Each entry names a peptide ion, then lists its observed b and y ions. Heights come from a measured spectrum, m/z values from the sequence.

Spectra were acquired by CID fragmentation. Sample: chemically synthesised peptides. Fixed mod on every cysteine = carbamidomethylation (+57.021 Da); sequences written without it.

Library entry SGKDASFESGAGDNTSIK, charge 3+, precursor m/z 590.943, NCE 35
<peaks>
174.118; 1% y3^2
194.595; 1% b4^2
230.114; 1% b5^2
260.197; 2% y2
273.156; 2% b3
281.663; 1% y5^2
339.177; 1% y6^2
347.164; 6% b7^2
347.229; 6% y3
367.688; 3% y7^2
388.183; 2% b4
403.206; 10% y8^2
411.685; 13% b8^2
431.717; 16% y9^2
448.277; 5% y4
455.201; 19% b9^2
459.220; 6% b5
475.233; 45% y10^2
483.712; 15% b10^2
519.230; 48% b11^2
546.252; 6% b6
547.741; 17% b12^2
562.320; 11% y5
605.255; 7% b13^2
613.288; 2% y12^2
662.276; 7% b14^2
677.346; 23% y6
692.323; 3% y14^2
693.320; 11% b7
734.368; 100% y7
756.316; 8% b16^2
805.405; 24% y8
813.884; 3% y16^2
822.363; 21% b8
842.395; 1% y17^2
862.427; 20% y9
909.395; 9% b9
949.458; 13% y10
966.416; 6% b10
1037.453; 1% b11
1078.501; 1% y11
1094.475; 1% b12
1209.502; 1% b13
1225.570; 1% y12
1312.602; 1% y13
</peaks>

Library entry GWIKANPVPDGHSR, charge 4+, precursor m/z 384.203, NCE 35
<peaks>
133.741; 1% y3^3
175.119; 1% y1
191.091; 1% y5^3
200.109; 1% y3^2
223.442; 1% y6^3
228.619; 5% y4^2
243.147; 1% b4^2
244.108; 17% b2
262.151; 1% y2
278.666; 1% b5^2
286.133; 1% y5^2
288.816; 3% y8^3
326.830; 3% y9^3
334.659; 30% y6^2
335.687; 9% b6^2
350.509; 1% y10^3
357.192; 1% b3
384.193; 1% y7^2
384.214; 1% b7^2
393.207; 5% y11^3
399.210; 1% y3
430.902; 100% y12^3
432.720; 3% y8^2
433.748; 8% b8^2
453.898; 1% b13^3
456.231; 1% y4
482.274; 1% b9^2
485.287; 1% b4
492.928; 1% y13^3
525.260; 2% y10^2
539.788; 1% b10^2
556.324; 1% b5
568.298; 1% b11^2
571.258; 1% y5
589.307; 1% y11^2
645.849; 1% y12^2
668.311; 6% y6
670.367; 4% b6
680.344; 1% b13^2
738.889; 1% y13^2
767.379; 1% y7
767.420; 1% b7
864.432; 1% y8
866.488; 1% b8
</peaks>

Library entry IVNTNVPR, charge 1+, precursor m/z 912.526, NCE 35
<peaks>
272.172; 32% y2
327.203; 22% b3
371.240; 21% y3
428.250; 16% b4
485.283; 22% y4
542.293; 60% b5
586.331; 36% y5
641.362; 100% b6
700.374; 19% y6
738.414; 7% b7
799.442; 9% y7
</peaks>

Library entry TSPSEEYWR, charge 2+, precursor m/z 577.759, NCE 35
<peaks>
175.119; 1% y1
189.087; 2% b2
286.140; 1% b3
361.198; 1% y2
373.172; 1% b4
435.193; 1% y6^2
483.719; 100% y7^2
502.214; 1% b5
524.262; 1% y3
527.235; 1% y8^2
631.257; 1% b6
653.304; 1% y4
782.347; 1% y5
794.320; 1% b7
869.379; 1% y6
966.432; 11% y7
980.400; 1% b8
1053.464; 1% y8
</peaks>

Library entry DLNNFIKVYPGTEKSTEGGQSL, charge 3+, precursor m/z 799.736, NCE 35
<peaks>
229.118; 1% b2
343.161; 2% b3
347.193; 3% y3
404.214; 1% y4
423.229; 2% b7^2
457.204; 5% b4
461.235; 10% y5
472.764; 6% b8^2
518.251; 2% y10^2
554.295; 17% b9^2
590.278; 7% y6
597.286; 2% y12^2
602.822; 3% b10^2
604.273; 8% b5
631.332; 4% b11^2
645.812; 48% y13^2
681.856; 6% b12^2
691.326; 8% y7
717.357; 13% b6
727.344; 21% y14^2
746.378; 13% b13^2
778.358; 27% y8
810.425; 7% b14^2
840.926; 2% y16^2
845.452; 5% b7
853.941; 10% b15^2
897.468; 15% y17^2
904.465; 29% b16^2
906.453; 9% y9
944.520; 27% b8
968.986; 100% b17^2
971.002; 43% y18^2
997.497; 24% b18^2
1026.008; 15% b19^2
1035.495; 4% y10
1085.045; 6% y20^2
1090.037; 100% b20^2
1107.583; 50% b9
1133.553; 28% b21^2
1136.543; 2% y11
1141.587; 3% y21^2
1193.564; 3% y12
1261.658; 1% b11
1290.617; 17% y13
1362.705; 1% b12
1453.681; 1% y14
1491.748; 1% b13
1552.749; 1% y15
</peaks>

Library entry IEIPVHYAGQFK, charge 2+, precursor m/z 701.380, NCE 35
<peaks>
243.134; 21% b2
294.181; 3% y2
356.218; 4% b3
357.184; 1% y6^2
422.240; 2% y3
425.714; 12% y7^2
453.271; 1% b4
462.253; 1% b8^2
475.248; 4% y8^2
479.261; 5% y4
523.775; 77% y9^2
550.298; 5% y5
552.339; 3% b5
580.317; 100% y10^2
713.362; 14% y6
850.421; 20% y7
852.461; 2% b7
923.499; 2% b8
949.489; 7% y8
980.520; 1% b9
1046.542; 88% y9
1108.579; 3% b10
1159.626; 3% y10
1255.647; 6% b11
1288.668; 1% y11
</peaks>

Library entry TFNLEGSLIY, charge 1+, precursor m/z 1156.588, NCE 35
<peaks>
363.166; 1% b3
408.249; 1% y3
476.250; 2% b4
495.281; 1% y4
552.303; 1% y5
605.293; 5% b5
662.314; 4% b6
681.345; 3% y6
749.346; 5% b7
794.429; 3% y7
862.430; 44% b8
908.472; 2% y8
975.515; 100% b9
</peaks>

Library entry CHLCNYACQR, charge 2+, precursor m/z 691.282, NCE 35
<peaks>
298.097; 55% b2
303.178; 6% y2
343.131; 1% b5^2
406.179; 2% y6^2
411.181; 34% b3
460.181; 4% b7^2
463.208; 26% y3
486.195; 5% y7^2
534.245; 37% y4
540.196; 7% b8^2
542.737; 1% y8^2
571.212; 13% b4
604.226; 2% b9^2
611.266; 23% y9^2
685.254; 5% b5
697.309; 6% y5
811.352; 31% y6
848.318; 9% b6
919.355; 14% b7
971.382; 82% y7
1079.386; 8% b8
1084.466; 100% y8
1207.444; 17% b9
</peaks>

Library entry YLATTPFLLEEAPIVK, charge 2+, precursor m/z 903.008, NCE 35
<peaks>
277.155; 3% b2
348.192; 1% b3
359.265; 1% y3
449.239; 4% b4
456.318; 19% y4
506.308; 1% y9^2
527.355; 8% y5
550.287; 9% b5
628.368; 7% y11^2
647.340; 1% b6
656.398; 5% y6
678.892; 1% y12^2
764.935; 6% y14^2
785.440; 16% y7
794.408; 2% b7
821.477; 9% y15^2
898.524; 1% y8
907.492; 1% b8
1011.608; 4% y9
1020.576; 6% b9
1149.619; 1% b10
1158.677; 1% y10
1255.730; 100% y11
1278.662; 3% b11
1349.699; 9% b12
1356.777; 19% y12
1457.825; 11% y13
1528.862; 6% y14
1559.836; 2% b14
1658.904; 4% b15
</peaks>